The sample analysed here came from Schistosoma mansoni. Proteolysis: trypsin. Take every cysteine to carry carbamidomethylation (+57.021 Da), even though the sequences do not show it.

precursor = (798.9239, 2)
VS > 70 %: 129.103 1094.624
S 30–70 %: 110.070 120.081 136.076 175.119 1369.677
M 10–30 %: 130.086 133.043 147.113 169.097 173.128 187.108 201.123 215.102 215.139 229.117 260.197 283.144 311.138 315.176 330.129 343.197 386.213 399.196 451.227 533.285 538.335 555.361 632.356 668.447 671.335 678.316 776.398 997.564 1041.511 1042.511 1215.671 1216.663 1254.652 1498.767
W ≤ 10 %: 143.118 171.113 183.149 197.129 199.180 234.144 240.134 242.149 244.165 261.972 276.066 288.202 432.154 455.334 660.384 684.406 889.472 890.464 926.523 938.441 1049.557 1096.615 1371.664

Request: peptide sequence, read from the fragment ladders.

The precursor has m/z 798.9239 and charge 2+, which gives a neutral mass of 1595.833 Da.

Reading from the C-terminal end, the y series starts at water plus a proton (19.018):
y1 175.119: +156.101 = R
y2 288.202: +113.083 = L/I
y? 555.361: +267.159 = a stretch of undetermined residues
y? 668.447: +113.086 = L/I
y? 926.523: +258.076 = a gap consistent with E + E
y? 997.564: +71.041 = A
y? 1094.624: +97.060 = P
y? 1254.652: +160.028 = C(+57.02)
y? 1369.677: +115.025 = D
From the last y ion to the whole peptide (MH+): 227.16 = a gap that may be K + V (this step gives no order)

Reading, N- to C-terminus: [227.16 Da]DCPA[258.076 Da]L[267.159 Da]LR (unresolved stretches are given as masses). Leu and Ile weigh the same, so both are written L.

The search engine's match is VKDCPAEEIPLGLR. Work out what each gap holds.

- VK: calculated 227.163, observed 227.16
- EE: calculated 258.085, observed 258.076
- PLG: calculated 267.158, observed 267.159
Whole peptide: calculated 1595.834 Da, measured 1595.833.

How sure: very high
Identified fragments:
  175.119 y1
  288.202 y2
  555.361 y5
  668.447 y6
  926.523 y8
  997.564 y9
  1094.624 y10
  1254.652 y11
  1369.677 y12
  343.197 b3
  538.335 y5-NH3
  330.129 internal AEE
  133.043 C(cam) immonium